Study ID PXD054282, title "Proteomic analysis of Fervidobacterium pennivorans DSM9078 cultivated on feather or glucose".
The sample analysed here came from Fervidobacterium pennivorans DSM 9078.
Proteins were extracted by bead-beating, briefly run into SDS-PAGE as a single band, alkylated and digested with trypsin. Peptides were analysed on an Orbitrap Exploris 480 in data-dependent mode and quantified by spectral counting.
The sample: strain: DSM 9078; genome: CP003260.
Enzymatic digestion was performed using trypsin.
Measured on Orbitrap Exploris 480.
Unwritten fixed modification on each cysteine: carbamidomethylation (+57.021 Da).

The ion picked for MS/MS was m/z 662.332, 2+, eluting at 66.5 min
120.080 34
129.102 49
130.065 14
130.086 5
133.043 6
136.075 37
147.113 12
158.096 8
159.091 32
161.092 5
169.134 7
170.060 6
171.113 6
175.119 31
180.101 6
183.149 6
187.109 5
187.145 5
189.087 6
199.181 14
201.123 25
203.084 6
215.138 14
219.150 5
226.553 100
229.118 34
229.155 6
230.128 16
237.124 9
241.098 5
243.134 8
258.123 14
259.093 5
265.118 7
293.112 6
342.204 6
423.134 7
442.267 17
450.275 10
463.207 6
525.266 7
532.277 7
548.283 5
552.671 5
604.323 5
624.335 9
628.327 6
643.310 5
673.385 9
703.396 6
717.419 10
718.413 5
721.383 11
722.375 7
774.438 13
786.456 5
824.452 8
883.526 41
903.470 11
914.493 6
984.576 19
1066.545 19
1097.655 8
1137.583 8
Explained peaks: y1 +K (147.113), y5 (604.323), y6 +V (703.396), y7 +A (774.438), y8 +E (903.470), y9 +Y (1066.545), y10 +A (1137.583), b2 +WA (258.123), y1-H2O (129.102), y1-NH3 (130.086), y9-NH3^2 (525.266), a2 (230.128), imm. Y (136.075), imm. W (159.091)
Call: WAYEAVDQLTK
Confidence: 99%
Elemental formula: C61H90N14O19; Share of listed intensity explained: 28%; Bond coverage: 7 of 10; Source protein: S-layer protein (Ferpe_1133, H9UCJ1); Position in protein: 31-41; Organism: Fervidobacterium pennivorans; Measured neutral mass: 1322.649 Da; Peptide ends: one end was not made by the enzyme; Order taken from the database: D7-T10